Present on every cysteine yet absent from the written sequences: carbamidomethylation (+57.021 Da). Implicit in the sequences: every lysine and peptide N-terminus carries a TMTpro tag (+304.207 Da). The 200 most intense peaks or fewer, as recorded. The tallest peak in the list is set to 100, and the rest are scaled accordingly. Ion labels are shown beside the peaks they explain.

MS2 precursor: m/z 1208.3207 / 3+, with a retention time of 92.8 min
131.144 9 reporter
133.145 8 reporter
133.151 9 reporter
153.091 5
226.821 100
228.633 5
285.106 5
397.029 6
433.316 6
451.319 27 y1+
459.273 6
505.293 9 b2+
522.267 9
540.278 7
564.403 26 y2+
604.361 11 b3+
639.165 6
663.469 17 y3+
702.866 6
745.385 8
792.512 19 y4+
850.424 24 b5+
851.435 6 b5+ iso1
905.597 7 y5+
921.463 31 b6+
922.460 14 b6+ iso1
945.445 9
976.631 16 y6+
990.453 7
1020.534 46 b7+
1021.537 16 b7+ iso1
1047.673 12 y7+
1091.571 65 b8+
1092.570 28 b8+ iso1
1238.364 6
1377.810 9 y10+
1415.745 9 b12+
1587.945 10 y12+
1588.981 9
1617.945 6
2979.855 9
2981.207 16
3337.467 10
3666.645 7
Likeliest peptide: AEVMDAVAPGGLGGTYAGNPIACVAALEVLK
P(correct): 99%
Chemical formula: C148[13C]14H266N36[15N]4O48S2; Calculated mass: 3621.9396 Da; Observed mass: 3621.940 Da

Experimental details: Proteins were proteolysed with trypsin. Instrument: Orbitrap Fusion Lumos.